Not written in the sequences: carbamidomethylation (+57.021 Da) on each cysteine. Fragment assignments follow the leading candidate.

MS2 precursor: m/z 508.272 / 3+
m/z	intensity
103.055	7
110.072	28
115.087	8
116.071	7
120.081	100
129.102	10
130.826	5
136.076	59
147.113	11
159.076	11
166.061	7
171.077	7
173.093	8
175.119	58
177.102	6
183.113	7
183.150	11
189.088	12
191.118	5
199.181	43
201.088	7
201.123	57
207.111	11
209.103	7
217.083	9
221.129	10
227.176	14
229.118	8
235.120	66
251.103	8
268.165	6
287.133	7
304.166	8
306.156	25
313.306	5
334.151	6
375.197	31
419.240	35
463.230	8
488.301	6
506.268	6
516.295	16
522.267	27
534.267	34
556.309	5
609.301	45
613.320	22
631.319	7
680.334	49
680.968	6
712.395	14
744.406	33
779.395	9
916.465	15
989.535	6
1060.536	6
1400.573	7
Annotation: 110.072 is immonium H; 120.081 is immonium F; 159.076 is int. AS; 173.093 is int. AE-CO; 175.119 is y1; 201.088 is int. AE; 201.123 is a2; 209.103 is int. HA; 229.118 is b2; 235.120 is int. PH; 287.133 is y2-NH3; 304.166 is y2; 306.156 is int. PHA; 375.197 is y3; 419.240 is int. IPHA; 463.230 is b4; 506.268 is a5; 516.295 is int. PHAPI; 522.267 is y4; 534.267 is b5; 609.301 is y5; 613.320 is b6-H2O; 631.319 is b6; 680.334 is y6; 744.406 is b7; 779.395 is y7; 989.535 is y9
Suggested sequence: DIPHAPIVASFAER
Confidence: 99%
Monoisotopic mass: 1521.7940 Da; Bonds covered: 11 of 13; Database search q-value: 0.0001

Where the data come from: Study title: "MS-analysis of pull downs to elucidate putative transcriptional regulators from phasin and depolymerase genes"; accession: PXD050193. Taxonomy: Cupriavidus necator H16. Biotinylated promoter DNA on streptavidin magnetic beads pulled down proteins from French-press lysates. Eluates were separated by SDS-PAGE, then in-gel reduced, alkylated and trypsin-digested, and desalted on C18 StageTips. Analysis used a 50 cm C18 nanoLC column on a Q Exactive HF, DDA top10 HCD. The sample: strain: Re2058/pCB113 (derived from H16); material: promoter pull-down eluate from crude protein extract; medium: mineral salts medium with canola oil and urea; treatment: promoter DNA pull-down. The protease used was trypsin. The mass spectrometer was Q Exactive HF. Fragment m/z values are singly charged equivalents where a charge could be assigned, and as recorded otherwise.